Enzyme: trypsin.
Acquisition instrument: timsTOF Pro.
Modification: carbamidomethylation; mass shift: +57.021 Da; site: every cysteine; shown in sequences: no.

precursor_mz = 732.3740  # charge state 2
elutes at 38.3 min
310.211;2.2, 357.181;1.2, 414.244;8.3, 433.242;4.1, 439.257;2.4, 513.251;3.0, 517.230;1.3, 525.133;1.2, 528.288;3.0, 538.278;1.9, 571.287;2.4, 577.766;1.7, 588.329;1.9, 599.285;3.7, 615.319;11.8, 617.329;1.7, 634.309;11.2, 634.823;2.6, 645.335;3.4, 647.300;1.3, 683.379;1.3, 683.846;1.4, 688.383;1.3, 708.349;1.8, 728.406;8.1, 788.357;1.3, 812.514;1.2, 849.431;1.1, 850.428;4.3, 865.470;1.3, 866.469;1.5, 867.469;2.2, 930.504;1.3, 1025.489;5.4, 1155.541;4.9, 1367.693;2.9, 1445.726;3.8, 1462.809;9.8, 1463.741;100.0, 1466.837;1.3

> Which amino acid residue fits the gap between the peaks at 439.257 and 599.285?
With a residue mass of 160.031, cysteine (C) with carbamidomethylation matches the gap of 160.028.

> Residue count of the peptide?
A total of 13 residues.

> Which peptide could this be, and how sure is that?
PVIECHLSNPAAR (firm, 99%)

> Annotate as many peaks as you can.
414.244 -> y4 | 528.288 -> y5 | 615.319 -> y6 | 728.406 -> y7 | 865.470 -> y8 | 433.242 -> y8(2+) | 1025.489 -> y9 | 513.251 -> y9(2+) | 577.766 -> y10(2+) | 634.309 -> y11(2+) | 683.846 -> y12(2+) | 310.211 -> b3 | 439.257 -> b4 | 599.285 -> b5 | 849.431 -> b7 | 571.287 -> a5 | 1463.741 -> p

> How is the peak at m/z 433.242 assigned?
m/z: 433.242 | Ion: y8(2+) | Description: the last 8 residues (HLSNPAAR), charge 2+

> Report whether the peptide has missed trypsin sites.
No, none.

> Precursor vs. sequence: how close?
With a calculated m/z of 732.3748, the error comes to -1.1 ppm.

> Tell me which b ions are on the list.
b3, b4, b5 and b7.